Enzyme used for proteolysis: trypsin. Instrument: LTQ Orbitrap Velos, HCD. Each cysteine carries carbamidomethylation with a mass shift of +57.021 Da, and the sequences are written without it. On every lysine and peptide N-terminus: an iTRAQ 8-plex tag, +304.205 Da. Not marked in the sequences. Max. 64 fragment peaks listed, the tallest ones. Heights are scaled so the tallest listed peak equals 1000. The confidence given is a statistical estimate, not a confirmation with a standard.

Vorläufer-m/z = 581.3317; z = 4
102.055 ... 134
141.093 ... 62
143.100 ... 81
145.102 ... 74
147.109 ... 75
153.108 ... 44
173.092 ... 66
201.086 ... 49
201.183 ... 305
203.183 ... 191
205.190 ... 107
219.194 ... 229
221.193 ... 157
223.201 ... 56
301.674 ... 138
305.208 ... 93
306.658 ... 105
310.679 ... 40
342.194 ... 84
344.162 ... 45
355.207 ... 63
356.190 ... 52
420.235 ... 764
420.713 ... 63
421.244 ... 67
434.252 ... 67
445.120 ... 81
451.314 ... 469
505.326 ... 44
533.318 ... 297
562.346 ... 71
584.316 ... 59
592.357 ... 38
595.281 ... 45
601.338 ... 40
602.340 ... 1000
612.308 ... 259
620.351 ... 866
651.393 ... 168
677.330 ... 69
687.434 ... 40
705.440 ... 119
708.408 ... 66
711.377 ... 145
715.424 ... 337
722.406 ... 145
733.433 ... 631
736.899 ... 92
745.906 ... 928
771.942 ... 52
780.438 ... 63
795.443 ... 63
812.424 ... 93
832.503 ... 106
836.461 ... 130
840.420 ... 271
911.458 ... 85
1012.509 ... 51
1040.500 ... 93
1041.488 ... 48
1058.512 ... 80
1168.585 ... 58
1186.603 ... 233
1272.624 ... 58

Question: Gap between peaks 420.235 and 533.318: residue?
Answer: Spacing 113.083 -> leucine or isoleucine (L/I), residue mass 113.084.

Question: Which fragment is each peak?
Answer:
- y1 +K, 451.314
- y3 +AE, 651.393
- y4 +E, 780.438
- y10 2+, 745.906
- y11 2+ +V, 795.443
- b1 +D, 420.235
- b2 +I, 533.318
- b3 +S, 620.351
- b4 +L, 733.433
- b5 +V, 832.503
- b10 2+, 722.406
- b11 2+ +V, 771.942
- b12 2+ +E, 836.461
- y2-H2O, 562.346
- y10-H2O 2+, 736.899
- b3-H2O, 602.340
- b4-H2O, 715.424
- a2, 505.326
- a3, 592.357
- a4, 705.440
- EA-CO internal, 173.092
- EA internal, 201.086
- PTR internal, 355.207
- PTRQE internal, 612.308
- PTRQEV internal, 711.377
- imm(E), 102.055
- tag ion, 305.208
- b1 isotope, 421.244

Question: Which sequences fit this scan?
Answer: DISLVPTRQEVEAEK
Probability correct: 0.99

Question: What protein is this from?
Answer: Pleckstrin homology domain containing A6 (Plekha6, A0A8I6AI30, Rattus norvegicus), residues 869 to 883.